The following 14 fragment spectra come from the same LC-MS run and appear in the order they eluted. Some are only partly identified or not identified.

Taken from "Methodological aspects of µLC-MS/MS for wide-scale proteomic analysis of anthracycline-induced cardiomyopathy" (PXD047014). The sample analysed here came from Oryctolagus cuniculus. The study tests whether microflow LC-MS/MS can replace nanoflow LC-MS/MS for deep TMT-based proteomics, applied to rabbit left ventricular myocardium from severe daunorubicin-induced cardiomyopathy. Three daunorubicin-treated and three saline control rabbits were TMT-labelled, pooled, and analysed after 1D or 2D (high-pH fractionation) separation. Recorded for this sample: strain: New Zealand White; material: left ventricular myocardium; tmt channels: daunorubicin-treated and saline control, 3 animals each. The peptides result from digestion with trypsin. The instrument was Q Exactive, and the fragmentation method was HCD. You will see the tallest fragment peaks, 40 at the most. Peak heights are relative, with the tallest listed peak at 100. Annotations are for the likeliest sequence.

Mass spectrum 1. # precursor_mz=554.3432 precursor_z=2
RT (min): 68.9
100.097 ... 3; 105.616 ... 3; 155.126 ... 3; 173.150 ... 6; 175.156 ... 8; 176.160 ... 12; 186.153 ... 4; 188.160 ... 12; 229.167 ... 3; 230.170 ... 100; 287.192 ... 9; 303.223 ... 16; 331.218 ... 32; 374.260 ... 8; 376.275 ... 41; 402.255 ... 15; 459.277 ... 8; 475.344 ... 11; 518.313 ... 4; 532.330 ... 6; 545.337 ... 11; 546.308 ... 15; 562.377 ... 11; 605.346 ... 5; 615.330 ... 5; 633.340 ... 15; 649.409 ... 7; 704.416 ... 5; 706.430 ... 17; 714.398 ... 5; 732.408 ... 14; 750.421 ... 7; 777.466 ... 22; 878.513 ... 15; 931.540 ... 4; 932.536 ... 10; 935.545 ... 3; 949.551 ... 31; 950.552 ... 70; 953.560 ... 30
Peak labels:
- cleaved tag, 230.170
- y1, 376.275
- b1, 331.218
- y6, 777.466
- y5, 706.430
- a1, 303.223
- b2, 402.255
- b5, 633.340
- b4, 546.308
- b6, 732.408
- prec-H2O^2, 545.337
- y2, 475.344
- y3, 562.377
- b3, 459.277
- a2, 374.260
- y4, 649.409
- b5-H2O, 615.330
- a5, 605.346
- a6, 704.416
- b6-H2O, 714.398
- a4, 518.313
Shortlist:
- (+229.16)-TAGSSVK(+229.16), probability 0.99
Modifications: a TMT 6/10/11-plex tag on the N-terminus and a TMT 6/10/11-plex tag on K7
Elemental formula: C42[13C]8H88N10[15N]2O15
Error: +1.6 ppm
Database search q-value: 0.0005
Species: Oryctolagus cuniculus
Precursor neutral mass: 1106.672 Da

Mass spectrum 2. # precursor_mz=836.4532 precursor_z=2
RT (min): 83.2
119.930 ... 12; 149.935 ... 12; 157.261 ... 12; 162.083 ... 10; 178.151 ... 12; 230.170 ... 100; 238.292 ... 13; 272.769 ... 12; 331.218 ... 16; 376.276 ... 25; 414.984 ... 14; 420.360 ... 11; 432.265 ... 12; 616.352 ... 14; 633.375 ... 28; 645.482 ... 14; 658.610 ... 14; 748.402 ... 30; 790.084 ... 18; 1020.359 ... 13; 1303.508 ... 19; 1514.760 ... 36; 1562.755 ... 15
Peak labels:
- cleaved tag, 230.170
- b5, 748.402
- y3, 633.375
- y1, 376.276
- b1, 331.218
- y3-NH3, 616.352
- b2, 432.265
Shortlist:
- (+229.16)-TTTSQYQQEK(+229.16), probability 0.99
Modifications: a TMT 6/10/11-plex tag on the N-terminus and a TMT 6/10/11-plex tag on K10
Elemental formula: C66[13C]8H120N16[15N]2O25
Error: +2.2 ppm
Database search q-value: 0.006
Species: Oryctolagus cuniculus
Precursor neutral mass: 1670.892 Da

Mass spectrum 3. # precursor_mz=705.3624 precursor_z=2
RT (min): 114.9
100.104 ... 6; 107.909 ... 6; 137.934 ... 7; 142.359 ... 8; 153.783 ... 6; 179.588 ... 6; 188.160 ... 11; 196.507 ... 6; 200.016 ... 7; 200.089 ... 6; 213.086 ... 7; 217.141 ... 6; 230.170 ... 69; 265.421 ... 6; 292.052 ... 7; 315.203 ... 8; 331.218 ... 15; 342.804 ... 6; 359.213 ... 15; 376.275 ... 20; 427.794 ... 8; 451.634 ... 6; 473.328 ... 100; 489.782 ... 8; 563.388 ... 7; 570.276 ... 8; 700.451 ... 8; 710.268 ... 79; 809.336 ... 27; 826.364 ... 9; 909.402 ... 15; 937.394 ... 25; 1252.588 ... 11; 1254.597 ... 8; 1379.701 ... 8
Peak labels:
- y2, 473.328
- b4, 710.268
- cleaved tag, 230.170
- b5, 809.336
- b6, 937.394
- y1, 376.275
- b1, 359.213
- a6, 909.402
- a1, 331.218
- y4, 700.451
Shortlist:
- (+229.16)-EC(+45.99)SDVQPK(+229.16), probability 0.98
Modifications: a TMT 6/10/11-plex tag on the N-terminus, methylthio (MMTS) blocking on C2 and a TMT 6/10/11-plex tag on K8
Elemental formula: C53[13C]8H102N12[15N]2O19S2
Error: +0.4 ppm
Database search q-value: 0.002
Species: Oryctolagus cuniculus
Precursor neutral mass: 1408.710 Da

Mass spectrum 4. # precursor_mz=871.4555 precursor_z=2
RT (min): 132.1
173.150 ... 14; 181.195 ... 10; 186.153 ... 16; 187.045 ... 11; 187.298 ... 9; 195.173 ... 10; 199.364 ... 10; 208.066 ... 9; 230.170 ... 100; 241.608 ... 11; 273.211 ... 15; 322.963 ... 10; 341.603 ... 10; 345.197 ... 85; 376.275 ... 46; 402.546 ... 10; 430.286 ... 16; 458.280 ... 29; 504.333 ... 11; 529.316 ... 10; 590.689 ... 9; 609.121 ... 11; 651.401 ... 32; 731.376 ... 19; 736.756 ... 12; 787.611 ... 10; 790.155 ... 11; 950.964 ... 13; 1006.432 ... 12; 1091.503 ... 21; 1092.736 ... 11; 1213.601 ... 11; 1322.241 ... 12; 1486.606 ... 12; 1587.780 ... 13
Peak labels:
- cleaved tag, 230.170
- b1, 345.197
- y1, 376.275
- y3, 651.401
- b2, 458.280
- b9, 1091.503
- b5, 731.376
- a2, 430.286
- y2, 504.333
- b3, 529.316
Shortlist:
- (+229.16)-DIASDTSGDFQK(+229.16), probability 0.99
Modifications: a TMT 6/10/11-plex tag on the N-terminus and a TMT 6/10/11-plex tag on K12
Elemental formula: C69[13C]8H122N16[15N]2O27
Error: +1.6 ppm
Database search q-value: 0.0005
Species: Oryctolagus cuniculus
Precursor neutral mass: 1740.896 Da

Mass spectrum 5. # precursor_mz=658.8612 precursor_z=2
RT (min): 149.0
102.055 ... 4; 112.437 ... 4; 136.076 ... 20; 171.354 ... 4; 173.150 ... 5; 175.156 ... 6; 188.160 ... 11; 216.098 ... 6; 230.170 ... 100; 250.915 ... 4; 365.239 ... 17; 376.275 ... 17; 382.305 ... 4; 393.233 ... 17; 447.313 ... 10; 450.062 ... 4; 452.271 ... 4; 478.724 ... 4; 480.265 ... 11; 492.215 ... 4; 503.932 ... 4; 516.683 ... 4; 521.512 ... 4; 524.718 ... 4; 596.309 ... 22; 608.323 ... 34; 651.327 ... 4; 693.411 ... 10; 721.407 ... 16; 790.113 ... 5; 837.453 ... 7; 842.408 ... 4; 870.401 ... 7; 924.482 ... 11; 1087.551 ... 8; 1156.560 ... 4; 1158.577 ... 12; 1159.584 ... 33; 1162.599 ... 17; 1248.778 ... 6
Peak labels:
- cleaved tag, 230.170
- b3, 608.323
- y3, 596.309
- immonium Y, 136.076
- y1, 376.275
- b1, 393.233
- a1, 365.239
- b4, 721.407
- b2, 480.265
- y6, 924.482
- y2, 447.313
- a4, 693.411
- y5, 837.453
- b5, 870.401
- int(SQ), 216.098
- a5, 842.408
- a2, 452.271
Shortlist:
- (+229.16)-YSQIC(+45.99)AK(+229.16), probability 0.99
Modifications: a TMT 6/10/11-plex tag on the N-terminus, methylthio (MMTS) blocking on C5 and a TMT 6/10/11-plex tag on K7
Elemental formula: C52[13C]8H99N11[15N]2O15S2
Error: +3.4 ppm
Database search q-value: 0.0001
Species: Oryctolagus cuniculus
Precursor neutral mass: 1315.708 Da

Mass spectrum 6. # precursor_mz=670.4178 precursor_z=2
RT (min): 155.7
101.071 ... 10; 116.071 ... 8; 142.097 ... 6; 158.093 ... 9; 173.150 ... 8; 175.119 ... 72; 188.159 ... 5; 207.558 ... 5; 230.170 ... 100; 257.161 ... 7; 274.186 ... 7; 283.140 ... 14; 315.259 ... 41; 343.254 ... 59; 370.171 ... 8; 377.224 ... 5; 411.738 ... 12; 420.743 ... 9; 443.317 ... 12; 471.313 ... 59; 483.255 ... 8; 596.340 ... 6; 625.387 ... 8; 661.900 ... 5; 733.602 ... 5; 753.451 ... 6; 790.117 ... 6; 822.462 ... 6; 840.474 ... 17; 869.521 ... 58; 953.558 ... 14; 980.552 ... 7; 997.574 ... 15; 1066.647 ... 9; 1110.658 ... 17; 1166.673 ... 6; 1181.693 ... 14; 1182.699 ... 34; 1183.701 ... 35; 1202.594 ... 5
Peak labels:
- cleaved tag, 230.170
- y1, 175.119
- b2, 471.313
- b1, 343.254
- y8, 869.521
- a1, 315.259
- b6, 840.474
- y9, 997.574
- int(QPG), 283.140
- b7, 953.558
- a2, 443.317
- immonium Q, 101.071
- b8, 1066.647
- y1-NH3, 158.093
- int(PGQS), 370.171
- b4, 625.387
- int(PGQSL), 483.255
- y9-NH3, 980.552
- y2-NH3, 257.161
- y2, 274.186
- b6-H2O, 822.462
- int(PGQSLL), 596.340
- b5, 753.451
- prec-NH3^2, 661.900
Shortlist:
- (+229.16)-LQPGQSLLVR, probability 0.99
Modifications: a TMT 6/10/11-plex tag on the N-terminus
Elemental formula: C57[13C]4H107N16[15N]O16
Error: +1.8 ppm
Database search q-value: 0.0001
Species: Oryctolagus cuniculus
Precursor neutral mass: 1338.821 Da

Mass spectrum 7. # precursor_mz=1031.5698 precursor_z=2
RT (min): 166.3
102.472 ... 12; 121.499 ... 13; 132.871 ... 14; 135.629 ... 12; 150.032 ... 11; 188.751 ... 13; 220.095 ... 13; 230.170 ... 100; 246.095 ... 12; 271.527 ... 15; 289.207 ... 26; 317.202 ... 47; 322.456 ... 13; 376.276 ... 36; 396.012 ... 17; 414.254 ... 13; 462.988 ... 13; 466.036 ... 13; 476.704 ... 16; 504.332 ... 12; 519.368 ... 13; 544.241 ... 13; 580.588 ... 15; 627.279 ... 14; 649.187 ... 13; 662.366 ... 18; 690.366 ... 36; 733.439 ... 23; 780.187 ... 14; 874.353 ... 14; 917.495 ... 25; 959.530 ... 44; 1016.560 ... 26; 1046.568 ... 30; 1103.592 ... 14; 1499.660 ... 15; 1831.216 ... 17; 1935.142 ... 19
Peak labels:
- cleaved tag, 230.170
- b1, 317.202
- y7, 959.530
- b4, 690.366
- y1, 376.276
- y8, 1046.568
- b7, 1016.560
- a1, 289.207
- b6, 917.495
- y5, 733.439
- a4, 662.366
- b8, 1103.592
- b2, 414.254
- y2, 504.332
Shortlist:
- (+229.16)-SPFEVQVSPEAGTQK(+229.16), probability 0.99
Modifications: a TMT 6/10/11-plex tag on the N-terminus and a TMT 6/10/11-plex tag on K15
Elemental formula: C86[13C]8H150N20[15N]2O29
Error: +5.0 ppm
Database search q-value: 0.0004
Species: Oryctolagus cuniculus
Precursor neutral mass: 2061.125 Da

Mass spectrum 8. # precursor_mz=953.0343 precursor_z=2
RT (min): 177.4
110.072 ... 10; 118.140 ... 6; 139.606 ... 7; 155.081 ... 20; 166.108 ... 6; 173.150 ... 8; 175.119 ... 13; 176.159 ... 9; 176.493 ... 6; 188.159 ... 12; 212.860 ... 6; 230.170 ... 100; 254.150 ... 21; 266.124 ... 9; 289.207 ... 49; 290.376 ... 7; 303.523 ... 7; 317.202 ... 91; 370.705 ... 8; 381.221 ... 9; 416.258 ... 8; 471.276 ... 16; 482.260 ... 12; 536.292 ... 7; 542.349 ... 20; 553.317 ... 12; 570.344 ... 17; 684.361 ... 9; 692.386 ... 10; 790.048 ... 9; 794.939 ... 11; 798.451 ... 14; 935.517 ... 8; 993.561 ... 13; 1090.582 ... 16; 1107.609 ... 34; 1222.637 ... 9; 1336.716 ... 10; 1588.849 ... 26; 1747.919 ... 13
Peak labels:
- cleaved tag, 230.170
- b1, 317.202
- a1, 289.207
- y9, 1107.609
- y14, 1588.849
- int(PGV), 254.150
- int(PG), 155.081
- a4, 542.349
- b4, 570.344
- y9-NH3, 1090.582
- b3, 471.276
- b6, 798.451
- y8, 993.561
- y1, 175.119
- y4, 553.317
- int(PGVID), 482.260
- y14^2, 794.939
- immonium H, 110.072
- y5, 684.361
- int(HQ), 266.124
- y10, 1222.637
- y3, 416.258
- y4-NH3, 536.292
Shortlist:
- (+229.16)-SPGVIDNPLVMHQLR, probability 0.99
Modifications: a TMT 6/10/11-plex tag on the N-terminus
Elemental formula: C81[13C]4H142N23[15N]O23S
Error: +1.9 ppm
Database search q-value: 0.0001
Precursor neutral mass: 1904.054 Da

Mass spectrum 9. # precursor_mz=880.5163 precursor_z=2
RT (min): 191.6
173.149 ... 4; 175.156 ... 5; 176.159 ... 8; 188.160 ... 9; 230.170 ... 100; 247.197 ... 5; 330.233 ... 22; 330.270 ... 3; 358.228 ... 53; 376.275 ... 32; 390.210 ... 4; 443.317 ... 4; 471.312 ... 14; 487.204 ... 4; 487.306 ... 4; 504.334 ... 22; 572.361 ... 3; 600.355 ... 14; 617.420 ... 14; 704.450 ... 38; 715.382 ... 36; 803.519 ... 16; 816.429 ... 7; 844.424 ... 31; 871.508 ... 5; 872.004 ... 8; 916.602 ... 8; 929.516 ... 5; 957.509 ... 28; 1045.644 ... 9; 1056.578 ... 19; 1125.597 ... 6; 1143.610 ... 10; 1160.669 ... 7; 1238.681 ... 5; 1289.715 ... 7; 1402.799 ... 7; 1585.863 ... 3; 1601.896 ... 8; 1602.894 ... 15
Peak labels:
- cleaved tag, 230.170
- b1, 358.228
- y4, 704.450
- b4, 715.382
- y1, 376.275
- b5, 844.424
- b6, 957.509
- y2, 504.334
- a1, 330.233
- b7, 1056.578
- y5, 803.519
- y3, 617.420
- b2, 471.312
- b3, 600.355
- b8, 1143.610
- y7, 1045.644
- y6, 916.602
- prec-NH3^2, 872.004
- y10, 1402.799
- y8, 1160.669
- y9, 1289.715
- a5, 816.429
- b8-H2O, 1125.597
- b9-H2O, 1238.681
- prec-H2O^2, 871.508
- a6, 929.516
- y2-NH3, 487.306
- a2, 443.317
- int(LEDE), 487.204
- a3, 572.361
Shortlist:
- (+229.16)-QLEDELVSLQK(+229.16), probability 0.99
Modifications: a TMT 6/10/11-plex tag on the N-terminus and a TMT 6/10/11-plex tag on K11
Elemental formula: C72[13C]8H136N16[15N]2O25
Error: +2.7 ppm
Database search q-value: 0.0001
Species: Oryctolagus cuniculus
Precursor neutral mass: 1759.018 Da

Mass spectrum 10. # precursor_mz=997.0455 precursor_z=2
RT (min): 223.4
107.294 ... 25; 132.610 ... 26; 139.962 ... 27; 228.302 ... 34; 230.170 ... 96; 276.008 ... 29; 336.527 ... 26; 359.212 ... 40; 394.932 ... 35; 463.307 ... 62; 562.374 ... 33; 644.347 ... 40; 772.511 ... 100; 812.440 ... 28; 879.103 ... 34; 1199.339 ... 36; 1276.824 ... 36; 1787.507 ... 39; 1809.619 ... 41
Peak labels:
- y5, 772.511
- cleaved tag, 230.170
- y2, 463.307
- b4, 644.347
- b1, 359.212
- y3, 562.374
Shortlist:
- (+229.16)-EVGEVLC(+45.99)TDPLVSK(+229.16), probability 0.90
Modifications: a TMT 6/10/11-plex tag on the N-terminus, methylthio (MMTS) blocking on C7 and a TMT 6/10/11-plex tag on K14
Elemental formula: C81[13C]8H151N17[15N]2O27S2
Error: +4.4 ppm
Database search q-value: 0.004
Species: Oryctolagus cuniculus
Precursor neutral mass: 1992.076 Da

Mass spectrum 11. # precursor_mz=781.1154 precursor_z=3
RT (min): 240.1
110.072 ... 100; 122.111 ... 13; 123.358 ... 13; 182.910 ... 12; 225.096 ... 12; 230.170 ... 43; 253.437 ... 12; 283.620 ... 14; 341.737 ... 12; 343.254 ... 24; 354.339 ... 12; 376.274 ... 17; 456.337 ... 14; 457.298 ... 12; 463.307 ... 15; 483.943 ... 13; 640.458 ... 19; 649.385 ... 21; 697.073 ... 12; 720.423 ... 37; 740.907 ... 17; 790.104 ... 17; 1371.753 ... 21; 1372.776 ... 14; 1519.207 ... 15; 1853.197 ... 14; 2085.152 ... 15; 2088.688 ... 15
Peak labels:
- immonium H, 110.072
- cleaved tag, 230.170
- y4, 720.423
- b1, 343.254
- b11, 1371.753
- y3, 649.385
- b4, 640.458
- y1, 376.274
- y2, 463.307
- b2, 456.337
Shortlist:
- (+229.16)-LIALSVDSVEDHLAWSK(+229.16), probability 0.99
Modifications: a TMT 6/10/11-plex tag on the N-terminus and a TMT 6/10/11-plex tag on K17
Elemental formula: C101[13C]8H175N23[15N]2O31
Error: +6.3 ppm
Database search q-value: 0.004
Species: Oryctolagus cuniculus
Precursor neutral mass: 2340.324 Da

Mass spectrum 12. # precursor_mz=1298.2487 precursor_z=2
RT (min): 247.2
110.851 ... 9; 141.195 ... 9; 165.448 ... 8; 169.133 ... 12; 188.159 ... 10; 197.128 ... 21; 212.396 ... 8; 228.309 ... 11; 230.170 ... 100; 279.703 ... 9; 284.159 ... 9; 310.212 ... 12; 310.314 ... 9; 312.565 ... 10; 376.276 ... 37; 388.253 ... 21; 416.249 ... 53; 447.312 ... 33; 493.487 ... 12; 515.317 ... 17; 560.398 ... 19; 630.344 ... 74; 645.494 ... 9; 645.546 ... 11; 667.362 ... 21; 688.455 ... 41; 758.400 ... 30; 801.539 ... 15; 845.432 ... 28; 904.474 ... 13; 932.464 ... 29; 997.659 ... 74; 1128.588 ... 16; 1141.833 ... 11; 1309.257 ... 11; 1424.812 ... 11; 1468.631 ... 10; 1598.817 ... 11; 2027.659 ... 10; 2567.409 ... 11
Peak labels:
- cleaved tag, 230.170
- y8, 997.659
- b3, 630.344
- b1, 416.249
- y5, 688.455
- y1, 376.276
- y2, 447.312
- b4, 758.400
- b6, 932.464
- b5, 845.432
- a1, 388.253
- int(PVLLED), 667.362
- int(PV), 197.128
- y3, 560.398
- b2, 515.317
- b8, 1128.588
- y6, 801.539
- a6, 904.474
- int(PVL), 310.212
- int(PV-CO), 169.133
- b12, 1598.817
- int(SPV), 284.159
Shortlist:
- (+229.16)-WVDQSSPVLLEDPVIGALAK(+229.16), probability 0.99
Modifications: a TMT 6/10/11-plex tag on the N-terminus and a TMT 6/10/11-plex tag on K20
Elemental formula: C114[13C]8H197N25[15N]2O34
Error: +4.0 ppm
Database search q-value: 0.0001
Precursor neutral mass: 2594.483 Da

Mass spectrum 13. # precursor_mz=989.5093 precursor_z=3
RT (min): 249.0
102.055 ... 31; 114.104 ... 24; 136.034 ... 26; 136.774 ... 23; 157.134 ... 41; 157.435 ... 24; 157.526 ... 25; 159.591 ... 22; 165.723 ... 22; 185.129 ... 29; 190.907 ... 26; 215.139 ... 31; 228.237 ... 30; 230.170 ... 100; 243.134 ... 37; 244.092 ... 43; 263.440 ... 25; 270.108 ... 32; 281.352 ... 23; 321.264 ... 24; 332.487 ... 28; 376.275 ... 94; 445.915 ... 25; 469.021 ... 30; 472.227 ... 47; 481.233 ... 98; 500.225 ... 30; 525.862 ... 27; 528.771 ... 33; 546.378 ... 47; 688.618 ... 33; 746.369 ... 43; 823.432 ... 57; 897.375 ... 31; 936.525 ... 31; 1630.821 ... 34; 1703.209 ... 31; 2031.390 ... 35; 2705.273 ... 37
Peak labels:
- cleaved tag, 230.170
- y1, 376.275
- y5, 823.432
- y3, 546.378
- b4, 746.369
- y6, 936.525
- immonium E, 102.055
Shortlist:
- (+229.16)-WNTDNTLGTEIAIEDQIC(+45.99)QGLK(+229.16), probability 0.60
Precursor neutral mass: 2965.506 Da

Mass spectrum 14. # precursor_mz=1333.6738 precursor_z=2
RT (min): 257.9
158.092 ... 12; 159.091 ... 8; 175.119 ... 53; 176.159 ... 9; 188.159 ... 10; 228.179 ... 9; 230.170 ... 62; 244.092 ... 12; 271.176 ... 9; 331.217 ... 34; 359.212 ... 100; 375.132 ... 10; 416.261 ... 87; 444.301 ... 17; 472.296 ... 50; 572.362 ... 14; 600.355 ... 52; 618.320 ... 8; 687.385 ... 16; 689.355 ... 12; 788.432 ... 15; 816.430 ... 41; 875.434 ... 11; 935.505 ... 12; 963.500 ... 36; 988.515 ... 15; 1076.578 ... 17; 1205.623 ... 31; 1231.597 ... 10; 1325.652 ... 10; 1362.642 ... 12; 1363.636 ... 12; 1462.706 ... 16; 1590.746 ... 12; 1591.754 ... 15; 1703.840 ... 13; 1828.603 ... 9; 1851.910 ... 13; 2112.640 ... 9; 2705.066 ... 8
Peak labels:
- b1, 359.212
- y3, 416.261
- cleaved tag, 230.170
- y1, 175.119
- b3, 600.355
- b2, 472.296
- b5, 816.430
- b6, 963.500
- a1, 331.217
- b8, 1205.623
- b7, 1076.578
- a2, 444.301
- b4, 687.385
- y8, 988.515
- a5, 788.432
- y13 iso1, 1591.754
- a3, 572.362
- y14, 1703.840
- y1-NH3, 158.092
- a6, 935.505
- y6, 689.355
- y13, 1590.746
- int(NE), 244.092
- y11 iso1, 1363.636
- y11, 1362.642
- y7, 875.434
- y10, 1231.597
- int(MNE), 375.132
- y2-NH3, 271.176
- immonium W, 159.091
- y5, 618.320
Shortlist:
- (+229.16)-ELQSEFIEVMNEIWASDQIR, probability 0.99
Modifications: a TMT 6/10/11-plex tag on the N-terminus
Elemental formula: C115[13C]4H185N28[15N]O38S
Error: +2.6 ppm
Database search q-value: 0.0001
Species: Oryctolagus cuniculus
Precursor neutral mass: 2665.333 Da